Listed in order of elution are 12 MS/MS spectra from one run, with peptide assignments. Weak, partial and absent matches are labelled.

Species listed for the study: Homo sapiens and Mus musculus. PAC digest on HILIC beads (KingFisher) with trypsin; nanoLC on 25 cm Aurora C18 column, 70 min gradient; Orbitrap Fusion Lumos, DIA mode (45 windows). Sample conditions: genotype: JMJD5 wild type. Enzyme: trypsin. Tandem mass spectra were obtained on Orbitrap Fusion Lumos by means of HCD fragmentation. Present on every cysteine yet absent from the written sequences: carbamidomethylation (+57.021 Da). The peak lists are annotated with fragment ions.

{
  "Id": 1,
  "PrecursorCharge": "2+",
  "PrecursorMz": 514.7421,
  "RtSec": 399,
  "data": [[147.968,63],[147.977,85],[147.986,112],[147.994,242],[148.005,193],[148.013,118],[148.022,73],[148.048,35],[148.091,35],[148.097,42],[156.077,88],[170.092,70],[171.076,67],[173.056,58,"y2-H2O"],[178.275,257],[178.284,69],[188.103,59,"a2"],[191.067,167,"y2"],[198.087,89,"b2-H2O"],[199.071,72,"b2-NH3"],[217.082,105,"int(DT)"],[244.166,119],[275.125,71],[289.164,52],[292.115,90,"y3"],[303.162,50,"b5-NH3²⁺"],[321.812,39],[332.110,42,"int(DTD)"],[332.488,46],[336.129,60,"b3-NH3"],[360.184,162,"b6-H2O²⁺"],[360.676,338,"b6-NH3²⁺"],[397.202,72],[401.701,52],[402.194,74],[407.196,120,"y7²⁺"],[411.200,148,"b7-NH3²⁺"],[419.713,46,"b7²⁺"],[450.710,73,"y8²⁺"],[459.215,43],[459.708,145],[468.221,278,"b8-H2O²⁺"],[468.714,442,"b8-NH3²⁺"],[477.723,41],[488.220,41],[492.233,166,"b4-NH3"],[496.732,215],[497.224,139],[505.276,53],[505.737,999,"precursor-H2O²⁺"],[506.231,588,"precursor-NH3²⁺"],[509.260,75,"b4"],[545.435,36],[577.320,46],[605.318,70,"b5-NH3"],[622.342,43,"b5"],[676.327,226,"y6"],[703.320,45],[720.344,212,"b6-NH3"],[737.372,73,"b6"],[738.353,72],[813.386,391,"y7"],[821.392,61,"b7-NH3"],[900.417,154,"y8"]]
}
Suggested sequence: QSHRIDTDG (prob. 99%)
Elemental formula: C40H65N15O17
Bonds covered: 7 of 8

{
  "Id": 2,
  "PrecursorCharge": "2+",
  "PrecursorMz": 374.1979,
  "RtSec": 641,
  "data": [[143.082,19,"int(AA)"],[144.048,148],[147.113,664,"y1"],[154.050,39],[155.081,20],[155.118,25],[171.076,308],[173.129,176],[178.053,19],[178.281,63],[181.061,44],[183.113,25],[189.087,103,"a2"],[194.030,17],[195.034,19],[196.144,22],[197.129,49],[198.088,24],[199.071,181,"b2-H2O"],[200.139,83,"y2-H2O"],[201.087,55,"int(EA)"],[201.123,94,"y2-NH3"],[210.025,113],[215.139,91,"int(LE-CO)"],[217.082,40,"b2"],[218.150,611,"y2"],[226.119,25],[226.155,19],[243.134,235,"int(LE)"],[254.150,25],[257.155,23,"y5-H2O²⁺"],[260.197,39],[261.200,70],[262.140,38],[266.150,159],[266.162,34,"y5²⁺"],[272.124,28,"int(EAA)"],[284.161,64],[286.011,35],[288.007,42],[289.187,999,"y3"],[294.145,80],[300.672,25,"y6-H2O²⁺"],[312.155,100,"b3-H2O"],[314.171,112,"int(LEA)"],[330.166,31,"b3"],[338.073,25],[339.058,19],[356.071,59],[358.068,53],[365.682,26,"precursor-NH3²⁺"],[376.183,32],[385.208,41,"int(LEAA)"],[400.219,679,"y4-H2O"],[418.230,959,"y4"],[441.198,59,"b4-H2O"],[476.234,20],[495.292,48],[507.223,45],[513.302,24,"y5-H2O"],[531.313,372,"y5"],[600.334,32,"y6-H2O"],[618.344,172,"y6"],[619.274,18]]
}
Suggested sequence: ESLEAAK (prob. 99%)
Elemental formula: C31H54N8O13
Bonds covered: 6 of 6
Protein match: Zinc finger CCCH domain-containing protein 18 (ZC3H18, Q86VM9)
Protein's organism: Homo sapiens

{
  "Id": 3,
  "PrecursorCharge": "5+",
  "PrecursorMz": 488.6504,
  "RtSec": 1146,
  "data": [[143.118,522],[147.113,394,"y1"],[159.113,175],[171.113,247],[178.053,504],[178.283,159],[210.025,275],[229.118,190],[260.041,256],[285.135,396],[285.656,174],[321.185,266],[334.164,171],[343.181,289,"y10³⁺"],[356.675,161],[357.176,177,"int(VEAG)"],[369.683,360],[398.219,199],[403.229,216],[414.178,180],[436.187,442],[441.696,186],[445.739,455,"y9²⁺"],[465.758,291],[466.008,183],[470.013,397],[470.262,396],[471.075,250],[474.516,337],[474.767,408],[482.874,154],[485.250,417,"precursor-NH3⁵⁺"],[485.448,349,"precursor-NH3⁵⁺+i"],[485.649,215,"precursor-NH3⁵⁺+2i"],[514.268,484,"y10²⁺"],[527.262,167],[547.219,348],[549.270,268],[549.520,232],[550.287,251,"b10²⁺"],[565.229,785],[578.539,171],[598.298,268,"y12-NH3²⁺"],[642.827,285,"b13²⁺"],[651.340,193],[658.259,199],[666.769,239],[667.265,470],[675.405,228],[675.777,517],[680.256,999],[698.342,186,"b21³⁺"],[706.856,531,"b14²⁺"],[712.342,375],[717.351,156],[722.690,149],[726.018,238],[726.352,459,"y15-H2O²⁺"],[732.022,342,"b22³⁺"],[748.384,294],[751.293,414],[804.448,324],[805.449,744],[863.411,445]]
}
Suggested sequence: EGRAGFRPVEAGGQHGGRSGETVK (prob. 90%)
Elemental formula: C101H163N37O34
Bonds covered: 7 of 23
Protein match: Protein CASC3 (CASC3, O15234)
Protein's organism: Homo sapiens
Looks chimeric with: IFHEANADECEK (3+), giving b3 398.219, y3 436.187, b4 527.262, y4 565.229, y5 680.256, b6 712.342, y6 751.293

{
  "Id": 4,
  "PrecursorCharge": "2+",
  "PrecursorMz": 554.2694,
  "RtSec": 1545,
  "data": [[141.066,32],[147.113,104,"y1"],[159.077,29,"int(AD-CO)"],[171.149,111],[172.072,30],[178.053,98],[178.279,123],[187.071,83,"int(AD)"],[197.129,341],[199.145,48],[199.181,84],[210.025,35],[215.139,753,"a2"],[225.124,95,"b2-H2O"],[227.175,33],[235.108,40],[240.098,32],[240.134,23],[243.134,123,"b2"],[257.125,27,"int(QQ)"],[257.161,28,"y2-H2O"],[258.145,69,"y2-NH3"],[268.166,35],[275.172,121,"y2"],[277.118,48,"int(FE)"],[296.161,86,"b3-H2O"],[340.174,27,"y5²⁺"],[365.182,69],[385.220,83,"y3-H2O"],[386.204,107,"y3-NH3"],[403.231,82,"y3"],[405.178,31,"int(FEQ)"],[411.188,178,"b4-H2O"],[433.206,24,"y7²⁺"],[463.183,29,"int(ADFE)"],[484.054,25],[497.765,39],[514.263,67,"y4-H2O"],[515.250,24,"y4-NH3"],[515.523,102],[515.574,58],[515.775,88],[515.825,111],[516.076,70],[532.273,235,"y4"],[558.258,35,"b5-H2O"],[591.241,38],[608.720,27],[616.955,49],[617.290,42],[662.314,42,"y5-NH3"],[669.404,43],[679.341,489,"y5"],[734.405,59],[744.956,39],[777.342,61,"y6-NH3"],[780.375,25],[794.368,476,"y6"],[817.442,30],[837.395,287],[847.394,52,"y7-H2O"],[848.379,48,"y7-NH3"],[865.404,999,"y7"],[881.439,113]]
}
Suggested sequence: EIADFEQQK (prob. 99%)
Elemental formula: C48H74N12O18
Bonds covered: 7 of 8

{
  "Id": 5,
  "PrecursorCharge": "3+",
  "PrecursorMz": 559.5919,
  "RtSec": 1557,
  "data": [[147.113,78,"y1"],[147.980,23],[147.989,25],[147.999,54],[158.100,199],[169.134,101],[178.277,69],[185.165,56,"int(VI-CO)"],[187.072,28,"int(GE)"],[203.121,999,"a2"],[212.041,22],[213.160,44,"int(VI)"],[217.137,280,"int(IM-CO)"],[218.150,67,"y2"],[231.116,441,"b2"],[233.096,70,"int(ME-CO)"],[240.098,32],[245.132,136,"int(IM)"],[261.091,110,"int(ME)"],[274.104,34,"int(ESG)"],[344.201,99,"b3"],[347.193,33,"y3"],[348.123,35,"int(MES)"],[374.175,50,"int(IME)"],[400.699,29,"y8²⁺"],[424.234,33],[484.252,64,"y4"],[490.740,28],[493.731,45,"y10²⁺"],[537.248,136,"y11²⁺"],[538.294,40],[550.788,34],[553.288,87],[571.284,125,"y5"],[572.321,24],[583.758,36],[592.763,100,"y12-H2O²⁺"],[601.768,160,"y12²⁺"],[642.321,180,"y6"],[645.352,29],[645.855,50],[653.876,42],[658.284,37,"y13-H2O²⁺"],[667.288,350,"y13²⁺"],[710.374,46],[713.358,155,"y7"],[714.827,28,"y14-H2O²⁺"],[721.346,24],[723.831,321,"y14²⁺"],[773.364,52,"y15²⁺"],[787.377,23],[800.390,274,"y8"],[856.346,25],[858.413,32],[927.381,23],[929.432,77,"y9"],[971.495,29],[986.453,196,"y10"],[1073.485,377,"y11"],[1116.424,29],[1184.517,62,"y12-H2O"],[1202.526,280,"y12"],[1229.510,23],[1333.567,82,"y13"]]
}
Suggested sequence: MVIMESGESAASHEAK (prob. 99%)
Elemental formula: C68H113N19O26S2
Bonds covered: 15 of 15
Protein match: 5'-3' DNA helicase ZGRF1 (ZGRF1, Q86YA3)
Protein's organism: Homo sapiens

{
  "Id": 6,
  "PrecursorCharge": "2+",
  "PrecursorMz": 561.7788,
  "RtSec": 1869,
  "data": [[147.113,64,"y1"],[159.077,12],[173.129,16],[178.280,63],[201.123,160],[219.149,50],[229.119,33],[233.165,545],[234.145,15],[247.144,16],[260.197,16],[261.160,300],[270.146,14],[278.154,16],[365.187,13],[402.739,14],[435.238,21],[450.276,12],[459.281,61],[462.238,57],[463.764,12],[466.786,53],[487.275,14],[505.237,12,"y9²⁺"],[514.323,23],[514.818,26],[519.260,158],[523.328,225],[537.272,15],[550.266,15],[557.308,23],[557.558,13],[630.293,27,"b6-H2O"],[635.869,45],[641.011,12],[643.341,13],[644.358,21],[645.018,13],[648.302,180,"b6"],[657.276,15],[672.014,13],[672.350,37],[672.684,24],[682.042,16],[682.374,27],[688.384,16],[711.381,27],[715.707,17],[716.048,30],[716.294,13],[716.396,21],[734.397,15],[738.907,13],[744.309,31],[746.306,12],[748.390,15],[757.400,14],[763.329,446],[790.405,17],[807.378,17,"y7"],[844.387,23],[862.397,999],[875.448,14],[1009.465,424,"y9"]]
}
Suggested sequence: ITTAM[+15.9949]NNDVK (prob. 35%)

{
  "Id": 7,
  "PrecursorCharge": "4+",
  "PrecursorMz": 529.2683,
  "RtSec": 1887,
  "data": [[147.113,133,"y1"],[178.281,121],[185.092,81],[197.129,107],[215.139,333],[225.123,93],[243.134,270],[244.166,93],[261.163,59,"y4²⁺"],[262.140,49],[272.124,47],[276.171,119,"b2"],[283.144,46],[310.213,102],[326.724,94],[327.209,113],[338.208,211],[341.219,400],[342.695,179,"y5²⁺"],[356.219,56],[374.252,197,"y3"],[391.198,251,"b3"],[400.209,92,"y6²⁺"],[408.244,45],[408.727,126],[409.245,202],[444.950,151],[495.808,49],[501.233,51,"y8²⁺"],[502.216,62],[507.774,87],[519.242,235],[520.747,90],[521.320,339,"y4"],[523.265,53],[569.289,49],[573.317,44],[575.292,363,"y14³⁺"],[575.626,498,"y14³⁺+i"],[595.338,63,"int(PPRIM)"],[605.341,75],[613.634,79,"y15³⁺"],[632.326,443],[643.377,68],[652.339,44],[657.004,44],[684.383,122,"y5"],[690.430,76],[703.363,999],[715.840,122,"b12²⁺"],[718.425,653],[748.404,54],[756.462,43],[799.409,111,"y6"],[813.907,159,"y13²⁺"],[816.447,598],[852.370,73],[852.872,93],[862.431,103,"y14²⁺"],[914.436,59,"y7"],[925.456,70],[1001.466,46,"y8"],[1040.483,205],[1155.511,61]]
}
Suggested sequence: FKDPPRIMQSDDYFARK (prob. 99%)
Elemental formula: C95H144N26O27S
Bonds covered: 10 of 16
Protein match: Signal-induced proliferation-associated 1-like protein 2 (SIPA1L2, Q9P2F8)
Protein's organism: Homo sapiens
Looks chimeric with: ELIALQEDK (2+), giving b2 243.134, y2 262.140, b3 356.219, y4 519.242, y5 632.326, y6 703.363, y7 816.447

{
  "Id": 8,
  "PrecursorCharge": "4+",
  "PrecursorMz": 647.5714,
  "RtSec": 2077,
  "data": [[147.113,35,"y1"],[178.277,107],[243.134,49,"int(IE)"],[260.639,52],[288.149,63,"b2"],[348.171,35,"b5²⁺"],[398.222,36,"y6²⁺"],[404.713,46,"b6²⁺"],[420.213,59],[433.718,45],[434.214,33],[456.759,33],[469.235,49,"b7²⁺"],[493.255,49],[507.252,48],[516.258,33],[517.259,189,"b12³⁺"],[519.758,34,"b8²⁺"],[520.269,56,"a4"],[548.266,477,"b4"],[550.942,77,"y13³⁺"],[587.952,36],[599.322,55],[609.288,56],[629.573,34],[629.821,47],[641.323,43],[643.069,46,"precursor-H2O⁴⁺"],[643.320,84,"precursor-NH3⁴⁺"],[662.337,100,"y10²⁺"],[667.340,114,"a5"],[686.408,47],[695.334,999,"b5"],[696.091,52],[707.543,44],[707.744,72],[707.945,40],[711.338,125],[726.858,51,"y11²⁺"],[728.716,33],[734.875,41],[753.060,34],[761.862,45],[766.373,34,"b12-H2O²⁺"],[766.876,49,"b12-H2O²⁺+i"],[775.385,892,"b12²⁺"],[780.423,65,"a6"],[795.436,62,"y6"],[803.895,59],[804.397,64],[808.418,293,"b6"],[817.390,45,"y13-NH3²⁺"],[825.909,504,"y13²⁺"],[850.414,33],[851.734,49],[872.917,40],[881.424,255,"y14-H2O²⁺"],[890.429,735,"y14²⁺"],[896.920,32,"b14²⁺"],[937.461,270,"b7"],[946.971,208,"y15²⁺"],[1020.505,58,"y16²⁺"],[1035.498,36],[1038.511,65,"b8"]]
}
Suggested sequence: RMPYFIETPEERQDIERYSK (prob. 99%)
Elemental formula: C114H175N31O36S
Bonds covered: 11 of 19
Protein match: DNA-directed RNA polymerase III subunit RPC7 (POLR3G, O15318)
Protein's organism: Homo sapiens

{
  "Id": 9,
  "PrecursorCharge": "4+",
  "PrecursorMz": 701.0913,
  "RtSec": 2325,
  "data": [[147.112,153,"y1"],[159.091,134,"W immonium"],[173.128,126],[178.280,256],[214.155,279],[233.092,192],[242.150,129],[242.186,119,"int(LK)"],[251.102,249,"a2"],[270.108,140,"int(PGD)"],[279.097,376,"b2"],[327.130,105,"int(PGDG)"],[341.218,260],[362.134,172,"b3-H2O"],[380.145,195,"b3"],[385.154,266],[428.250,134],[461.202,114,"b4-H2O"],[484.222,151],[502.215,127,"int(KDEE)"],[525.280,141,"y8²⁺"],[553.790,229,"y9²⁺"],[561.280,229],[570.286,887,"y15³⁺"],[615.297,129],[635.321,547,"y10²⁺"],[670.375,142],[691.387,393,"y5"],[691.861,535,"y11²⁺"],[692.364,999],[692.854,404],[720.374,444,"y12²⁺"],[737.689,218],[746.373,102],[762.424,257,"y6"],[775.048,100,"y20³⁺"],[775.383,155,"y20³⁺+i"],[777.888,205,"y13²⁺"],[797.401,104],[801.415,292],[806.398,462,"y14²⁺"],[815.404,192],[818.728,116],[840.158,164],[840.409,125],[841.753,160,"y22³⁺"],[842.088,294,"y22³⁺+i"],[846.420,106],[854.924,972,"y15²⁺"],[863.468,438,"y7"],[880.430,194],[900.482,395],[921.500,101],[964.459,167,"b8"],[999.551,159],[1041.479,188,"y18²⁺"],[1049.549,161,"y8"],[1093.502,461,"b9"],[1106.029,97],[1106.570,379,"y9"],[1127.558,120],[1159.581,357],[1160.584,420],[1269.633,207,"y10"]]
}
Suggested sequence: YDTVLKDEEPGDGLYGWTAPRQYK (prob. 99%)
Elemental formula: C127H185N31O41
Bonds covered: 17 of 23
Protein match: G patch domain-containing protein 1 (GPATCH1, Q9BRR8)
Protein's organism: Homo sapiens

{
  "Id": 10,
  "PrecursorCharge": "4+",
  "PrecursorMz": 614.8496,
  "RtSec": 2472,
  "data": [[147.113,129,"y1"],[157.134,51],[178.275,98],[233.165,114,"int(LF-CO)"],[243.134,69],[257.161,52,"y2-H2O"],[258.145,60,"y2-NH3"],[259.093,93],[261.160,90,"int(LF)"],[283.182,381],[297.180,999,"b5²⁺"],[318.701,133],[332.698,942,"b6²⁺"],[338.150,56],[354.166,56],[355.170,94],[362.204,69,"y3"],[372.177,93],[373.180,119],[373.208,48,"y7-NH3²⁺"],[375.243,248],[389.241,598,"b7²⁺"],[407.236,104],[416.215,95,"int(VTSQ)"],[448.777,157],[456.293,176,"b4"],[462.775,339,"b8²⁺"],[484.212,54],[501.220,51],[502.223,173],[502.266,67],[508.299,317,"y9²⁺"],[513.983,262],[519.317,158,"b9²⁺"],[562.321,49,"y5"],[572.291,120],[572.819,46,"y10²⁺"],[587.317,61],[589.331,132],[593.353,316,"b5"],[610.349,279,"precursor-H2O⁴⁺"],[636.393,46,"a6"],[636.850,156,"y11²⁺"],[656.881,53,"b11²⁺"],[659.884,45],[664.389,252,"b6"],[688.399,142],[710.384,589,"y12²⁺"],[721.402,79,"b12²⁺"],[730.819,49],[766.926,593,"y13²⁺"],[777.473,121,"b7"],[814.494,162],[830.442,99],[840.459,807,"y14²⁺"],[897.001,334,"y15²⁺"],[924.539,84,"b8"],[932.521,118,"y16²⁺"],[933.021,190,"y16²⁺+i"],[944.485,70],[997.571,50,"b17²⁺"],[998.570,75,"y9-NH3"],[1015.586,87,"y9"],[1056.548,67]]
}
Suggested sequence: SRVLHALFLFQEPRSIVTSQK (prob. 99%)
Elemental formula: C112H182N32O30
Bonds covered: 13 of 20
Protein match: Protein TASOR (TASOR, Q9UK61)
Protein's organism: Homo sapiens

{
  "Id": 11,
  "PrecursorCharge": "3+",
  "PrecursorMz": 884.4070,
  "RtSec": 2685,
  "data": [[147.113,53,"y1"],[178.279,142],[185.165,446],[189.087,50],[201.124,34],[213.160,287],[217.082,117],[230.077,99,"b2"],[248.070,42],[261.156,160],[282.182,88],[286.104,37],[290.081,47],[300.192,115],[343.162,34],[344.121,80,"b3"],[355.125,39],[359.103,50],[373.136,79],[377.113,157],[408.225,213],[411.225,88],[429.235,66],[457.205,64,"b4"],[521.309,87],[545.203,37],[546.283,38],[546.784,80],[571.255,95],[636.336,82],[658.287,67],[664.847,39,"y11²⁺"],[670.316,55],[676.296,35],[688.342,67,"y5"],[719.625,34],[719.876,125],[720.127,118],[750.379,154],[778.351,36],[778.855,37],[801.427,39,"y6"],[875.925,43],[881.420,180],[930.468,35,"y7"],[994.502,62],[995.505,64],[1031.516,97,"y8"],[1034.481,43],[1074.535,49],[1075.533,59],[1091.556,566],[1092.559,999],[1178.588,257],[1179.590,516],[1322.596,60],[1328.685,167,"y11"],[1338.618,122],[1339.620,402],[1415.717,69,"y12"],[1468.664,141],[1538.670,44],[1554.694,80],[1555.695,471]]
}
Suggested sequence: NDNLQFSQCESPSLTELFQEHK (prob. 90%)
Elemental formula: C113H171N31O41S
Bonds covered: 10 of 21
Protein match: Isoform 2 of HBS1-like protein (HBS1L, Q9Y450-2)
Protein's organism: Homo sapiens
Looks chimeric with: VLSECSPLMNDIFNK (2+), giving b2 213.160, y2 261.156, b3 300.192, y3 408.225, b4 429.235, y4 521.309, y5 636.336, b6 676.296, y6 750.379, y7 881.420, y8 994.502, y9 1091.556, y10 1178.588, y11 1338.618, y13 1554.694

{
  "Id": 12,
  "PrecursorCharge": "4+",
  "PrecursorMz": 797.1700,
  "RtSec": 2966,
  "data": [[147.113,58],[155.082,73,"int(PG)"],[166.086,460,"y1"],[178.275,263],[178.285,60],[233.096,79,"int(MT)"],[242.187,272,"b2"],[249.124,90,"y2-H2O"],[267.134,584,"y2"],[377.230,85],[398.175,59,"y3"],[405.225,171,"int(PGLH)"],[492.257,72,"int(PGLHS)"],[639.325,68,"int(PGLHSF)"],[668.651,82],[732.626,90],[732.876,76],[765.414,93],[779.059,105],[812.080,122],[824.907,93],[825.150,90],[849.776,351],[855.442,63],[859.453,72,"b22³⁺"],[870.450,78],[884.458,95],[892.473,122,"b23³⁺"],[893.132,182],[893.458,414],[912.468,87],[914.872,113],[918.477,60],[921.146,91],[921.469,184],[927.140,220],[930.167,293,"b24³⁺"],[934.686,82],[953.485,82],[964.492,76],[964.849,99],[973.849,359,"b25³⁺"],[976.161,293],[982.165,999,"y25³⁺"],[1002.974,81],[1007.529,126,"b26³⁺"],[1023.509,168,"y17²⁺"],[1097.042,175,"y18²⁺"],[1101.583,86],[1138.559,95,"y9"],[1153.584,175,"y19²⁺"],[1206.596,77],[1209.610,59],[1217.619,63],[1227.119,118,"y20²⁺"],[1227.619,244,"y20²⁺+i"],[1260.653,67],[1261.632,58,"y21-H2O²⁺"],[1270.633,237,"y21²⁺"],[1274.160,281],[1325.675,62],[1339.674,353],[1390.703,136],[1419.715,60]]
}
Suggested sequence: IKPGLHSFIFGRPFYTSVQERDVLMTF (prob. 90%)
Elemental formula: C150H225N37O38S
Bonds covered: 12 of 26